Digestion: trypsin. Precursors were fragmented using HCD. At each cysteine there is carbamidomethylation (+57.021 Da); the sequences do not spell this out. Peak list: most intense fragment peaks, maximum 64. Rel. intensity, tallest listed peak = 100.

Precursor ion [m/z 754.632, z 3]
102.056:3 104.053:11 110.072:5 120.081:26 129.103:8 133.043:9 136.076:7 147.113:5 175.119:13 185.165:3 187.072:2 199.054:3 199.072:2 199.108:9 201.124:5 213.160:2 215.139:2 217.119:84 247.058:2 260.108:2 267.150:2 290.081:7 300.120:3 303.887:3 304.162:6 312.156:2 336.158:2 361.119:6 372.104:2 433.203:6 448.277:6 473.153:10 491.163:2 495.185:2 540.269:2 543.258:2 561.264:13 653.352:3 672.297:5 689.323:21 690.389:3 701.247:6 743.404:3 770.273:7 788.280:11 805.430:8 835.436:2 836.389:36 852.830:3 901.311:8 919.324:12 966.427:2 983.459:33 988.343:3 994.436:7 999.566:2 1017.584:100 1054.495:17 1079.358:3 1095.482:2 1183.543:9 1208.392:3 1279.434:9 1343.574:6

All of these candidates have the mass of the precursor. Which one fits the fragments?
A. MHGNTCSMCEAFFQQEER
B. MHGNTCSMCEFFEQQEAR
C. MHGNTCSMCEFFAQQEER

It's A: MHGNTCSMCEAFFQQEER. b and y ions matched: 17 for A, 10 for B and 14 for C.

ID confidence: 0.99
Peak assignments:
- 836.389: y6
- 983.459: y7
- 120.081: F immonium
- 689.323: y5
- 1054.495: y8
- 561.264: y4
- 175.119: y1
- 919.324: b8
- 104.053: M immonium
- 788.280: b7
- 1279.434: b11
- 1183.543: y9
- 133.043: C(cam) immonium
- 901.311: b8-H2O
- 770.273: b7-H2O
- 290.081: int(CE)
- 304.162: y2
- 701.247: b6
- 1343.574: y10
- 361.119: int(CEA)
- 433.203: y3
- 110.072: H immonium
- 672.297: y10^2
- 852.830: y13-NH3^2
- 1208.392: b10
- 102.056: E immonium
- 1079.358: b9
- 966.427: y7-NH3
- 336.158: y5-H2O^2
- 543.258: y4-H2O